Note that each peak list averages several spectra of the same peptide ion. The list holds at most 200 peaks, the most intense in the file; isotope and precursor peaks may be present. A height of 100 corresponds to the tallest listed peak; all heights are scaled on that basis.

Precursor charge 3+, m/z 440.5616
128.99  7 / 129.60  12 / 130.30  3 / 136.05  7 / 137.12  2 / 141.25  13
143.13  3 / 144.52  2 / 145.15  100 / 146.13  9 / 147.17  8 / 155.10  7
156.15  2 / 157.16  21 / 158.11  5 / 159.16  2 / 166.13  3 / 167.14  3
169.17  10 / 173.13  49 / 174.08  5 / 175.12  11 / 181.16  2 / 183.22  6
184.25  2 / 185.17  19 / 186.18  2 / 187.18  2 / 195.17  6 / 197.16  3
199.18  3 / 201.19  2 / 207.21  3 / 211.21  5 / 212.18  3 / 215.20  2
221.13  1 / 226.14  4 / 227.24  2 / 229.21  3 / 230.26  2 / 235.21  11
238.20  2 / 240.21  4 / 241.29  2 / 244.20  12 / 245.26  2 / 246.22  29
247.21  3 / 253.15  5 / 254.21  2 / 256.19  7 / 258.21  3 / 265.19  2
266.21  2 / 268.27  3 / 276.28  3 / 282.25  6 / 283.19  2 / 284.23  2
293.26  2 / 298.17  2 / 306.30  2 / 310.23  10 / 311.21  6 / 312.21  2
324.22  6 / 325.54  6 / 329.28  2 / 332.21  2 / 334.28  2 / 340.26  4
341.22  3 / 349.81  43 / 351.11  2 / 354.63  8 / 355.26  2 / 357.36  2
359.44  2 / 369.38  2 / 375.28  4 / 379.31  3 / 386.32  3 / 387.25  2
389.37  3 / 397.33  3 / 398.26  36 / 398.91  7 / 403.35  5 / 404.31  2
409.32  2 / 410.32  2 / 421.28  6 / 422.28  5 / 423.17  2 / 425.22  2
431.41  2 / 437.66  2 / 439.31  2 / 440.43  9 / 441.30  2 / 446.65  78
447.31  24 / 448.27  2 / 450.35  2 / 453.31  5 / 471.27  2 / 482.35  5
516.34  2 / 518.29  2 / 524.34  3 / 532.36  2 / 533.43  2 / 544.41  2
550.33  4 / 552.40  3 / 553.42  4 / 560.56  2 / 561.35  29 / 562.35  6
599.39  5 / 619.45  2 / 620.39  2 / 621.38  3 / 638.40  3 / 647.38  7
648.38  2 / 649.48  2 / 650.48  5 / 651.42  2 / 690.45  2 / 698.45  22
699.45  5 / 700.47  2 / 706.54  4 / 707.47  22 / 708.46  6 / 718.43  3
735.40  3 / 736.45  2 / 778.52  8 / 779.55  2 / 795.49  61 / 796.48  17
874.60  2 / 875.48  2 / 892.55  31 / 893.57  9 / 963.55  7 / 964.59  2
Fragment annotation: y1 = 175.12 | y2 = 246.22 | y3 = 375.28 | y5 = 561.35 | y6 = 698.45 | y6^2+ = 349.81 | y7 = 795.49 | y7^2+ = 398.26 | y8 = 892.55 | y8^2+ = 446.65 | y9 = 963.55 | b2 = 173.13 | b3 = 244.20 | b9 = 874.60 | y1-H2O = 157.16 | a2 = 145.15 | y5 M+1 = 562.35 | y6 M+1 = 699.45 | y7 M+1 = 796.48 | y8 M+1 = 893.57 | y9 M+1 = 964.59
Proposed peptides:
* TAALAPPHDAEAR, confident
Modifications: none
Formula: C56H90N18O19
Bond coverage: 11 of 12
Stretches of unproven order: T1-A2

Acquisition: The biological material was derived from Zea mays. Fragmentation = HCD. The fragment scans are low resolution (about ±0.5 m/z).